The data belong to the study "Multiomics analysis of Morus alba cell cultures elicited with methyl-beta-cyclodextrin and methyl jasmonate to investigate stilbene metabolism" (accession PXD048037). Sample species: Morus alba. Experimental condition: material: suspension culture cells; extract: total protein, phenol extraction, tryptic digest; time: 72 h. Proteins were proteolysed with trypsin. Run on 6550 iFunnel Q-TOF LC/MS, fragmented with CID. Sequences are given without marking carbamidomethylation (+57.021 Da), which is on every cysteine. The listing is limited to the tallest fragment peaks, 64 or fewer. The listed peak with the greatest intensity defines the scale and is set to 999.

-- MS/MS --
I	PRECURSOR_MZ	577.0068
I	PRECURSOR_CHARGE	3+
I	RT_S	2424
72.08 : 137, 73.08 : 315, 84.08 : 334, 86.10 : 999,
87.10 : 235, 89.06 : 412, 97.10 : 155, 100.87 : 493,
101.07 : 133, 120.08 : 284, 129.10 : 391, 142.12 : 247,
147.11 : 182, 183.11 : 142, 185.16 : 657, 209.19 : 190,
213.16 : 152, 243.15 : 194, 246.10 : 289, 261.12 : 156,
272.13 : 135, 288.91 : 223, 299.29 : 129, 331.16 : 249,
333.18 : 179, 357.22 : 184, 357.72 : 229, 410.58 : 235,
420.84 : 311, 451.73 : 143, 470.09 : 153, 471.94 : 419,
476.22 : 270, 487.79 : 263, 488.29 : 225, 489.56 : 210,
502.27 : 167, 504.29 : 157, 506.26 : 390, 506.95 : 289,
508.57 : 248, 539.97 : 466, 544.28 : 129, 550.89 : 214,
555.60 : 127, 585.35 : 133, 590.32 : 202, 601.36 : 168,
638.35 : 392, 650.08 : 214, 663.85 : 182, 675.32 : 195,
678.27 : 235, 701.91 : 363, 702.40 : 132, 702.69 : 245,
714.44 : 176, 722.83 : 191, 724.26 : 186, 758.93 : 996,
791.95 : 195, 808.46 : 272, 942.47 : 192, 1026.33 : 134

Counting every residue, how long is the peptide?
Residues: 15.

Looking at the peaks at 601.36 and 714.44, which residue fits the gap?
A difference of 113.08 is observed; it matches leucine or isoleucine (L/I), residue mass 113.08.

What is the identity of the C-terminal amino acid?
It is lysine (K).

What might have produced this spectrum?
IVNKDGKPYIQVNIK - very strong

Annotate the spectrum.
86.10 is immonium L/I | 758.93 is y13^2+ | 185.16 is a2 | 701.91 is y12^2+ | 84.08 is immonium K-NH3 | 808.46 is y14^2+ | 487.79 is y8^2+ | 87.10 is immonium L/I iso1 | 357.72 is y6^2+ | 791.95 is b14^2+ | 357.22 is y3-NH3 | 714.44 is y6 | 601.36 is y5 | 213.16 is b2 | 72.08 is immonium V

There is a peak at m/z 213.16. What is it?
Peak at m/z 213.16, assigned b2: the first 2 residues (IV), charge 1+.

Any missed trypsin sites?
1, C-terminal to K4.